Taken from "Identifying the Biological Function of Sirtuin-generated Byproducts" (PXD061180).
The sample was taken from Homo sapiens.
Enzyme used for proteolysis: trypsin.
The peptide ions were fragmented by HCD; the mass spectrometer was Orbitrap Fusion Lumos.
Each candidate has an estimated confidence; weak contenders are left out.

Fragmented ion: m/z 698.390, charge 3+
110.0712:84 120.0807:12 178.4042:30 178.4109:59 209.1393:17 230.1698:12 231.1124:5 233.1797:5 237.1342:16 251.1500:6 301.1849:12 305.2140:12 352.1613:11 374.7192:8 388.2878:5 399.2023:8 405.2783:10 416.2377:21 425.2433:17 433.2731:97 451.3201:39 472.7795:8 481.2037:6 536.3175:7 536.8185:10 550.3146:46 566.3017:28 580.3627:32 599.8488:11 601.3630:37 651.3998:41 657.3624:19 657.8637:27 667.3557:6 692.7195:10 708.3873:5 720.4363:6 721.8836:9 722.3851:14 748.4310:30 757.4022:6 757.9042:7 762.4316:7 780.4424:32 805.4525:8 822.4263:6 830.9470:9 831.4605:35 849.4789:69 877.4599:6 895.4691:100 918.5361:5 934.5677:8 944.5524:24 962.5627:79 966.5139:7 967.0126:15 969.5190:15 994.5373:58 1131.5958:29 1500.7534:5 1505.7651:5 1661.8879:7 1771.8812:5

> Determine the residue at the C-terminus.
Lysine [K].

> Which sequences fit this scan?
(tmtpro)-QPAFTIHVDEAEK(tmtpro)
Chance of being right: 99%

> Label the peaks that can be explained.
y1 = 451.3201 | y2 = 580.3627 | y3 = 651.3998 | y4 = 780.4424 | y5 = 895.4691 | y6 = 994.5373 | y7 = 1131.5958 | y7++ = 566.3017 | y12++ = 830.9470 | b1 = 433.2731 | b3 = 601.3630 | b4 = 748.4310 | b5 = 849.4789 | b6 = 962.5627 | b7++ = 550.3146 | b8++ = 599.8488 | b9++ = 657.3624 | b10++ = 721.8836 | b11++ = 757.4022 | y4-H2O = 762.4316 | y5-H2O = 877.4599 | y12-NH3++ = 822.4263 | b5-H2O = 831.4605 | b6-H2O = 944.5524 | a1 = 405.2783 | a4 = 720.4363 | a6 = 934.5677 | p-NH3+++ = 692.7195 | internal HV-CO = 209.1393 | internal HV = 237.1342 | internal IH = 251.1500 | internal HVD = 352.1613 | internal HVDE = 481.2037 | internal PAFTIH = 667.3557 | imm H = 110.0712 | imm F = 120.0807 | cleaved tag = 305.2140 | b9++ isotope = 657.8637 | b10++ isotope = 722.3851 | b11++ isotope = 757.9042